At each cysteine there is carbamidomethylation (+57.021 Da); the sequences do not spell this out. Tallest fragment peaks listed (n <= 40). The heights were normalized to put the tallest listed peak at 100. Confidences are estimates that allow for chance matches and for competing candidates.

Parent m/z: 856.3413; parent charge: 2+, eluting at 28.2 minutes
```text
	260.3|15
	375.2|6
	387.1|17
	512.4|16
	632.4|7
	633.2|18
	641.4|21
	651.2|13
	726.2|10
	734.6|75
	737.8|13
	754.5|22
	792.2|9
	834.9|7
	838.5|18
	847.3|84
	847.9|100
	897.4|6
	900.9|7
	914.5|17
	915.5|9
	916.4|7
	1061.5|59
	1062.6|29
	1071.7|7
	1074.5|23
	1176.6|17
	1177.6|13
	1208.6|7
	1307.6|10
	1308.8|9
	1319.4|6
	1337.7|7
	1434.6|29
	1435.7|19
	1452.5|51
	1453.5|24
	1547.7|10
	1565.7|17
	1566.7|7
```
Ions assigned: 260.3 is y2 +IK | 375.2 is y3 +D | 512.4 is y4 +H | 641.4 is y5 +E | 754.5 is y6 +I | 914.5 is y7 +C | 1061.5 is y8 +F | 1176.6 is y9 +D | 1307.6 is y10 +M | 734.6 is y11++ +C | 792.2 is y12++ +D | 651.2 is b5 | 1337.7 is b10 | 1452.5 is b11 +D | 897.4 is y7-NH3 | 387.1 is b3-H2O | 633.2 is b5-H2O | 1319.4 is b10-H2O | 1434.6 is b11-H2O | 1547.7 is b12-H2O | 1565.7 is b12 or y12-NH3 | 847.3 is precursor-H2O++ | 915.5 is y7 13C | 1062.6 is y8 13C | 1177.6 is y9 13C | 1308.8 is y10 13C | 1435.7 is b11-H2O 13C | 1453.5 is b11 13C
Interpretation: EDCMDFCIEHDIK [99%]
Elemental formula: C70H106N18O26S3
Calculated mass: 1710.6688 Da
Precursor mass error: -0.4 ppm
Observed mass: 1710.668 Da

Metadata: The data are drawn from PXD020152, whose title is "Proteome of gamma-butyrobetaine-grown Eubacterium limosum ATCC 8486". The sample under study is from Eubacterium limosum. The digest was prepared with trypsin. MS used: Orbitrap Fusion. Fragments were measured at unit resolution, so match them within 0.5 m/z.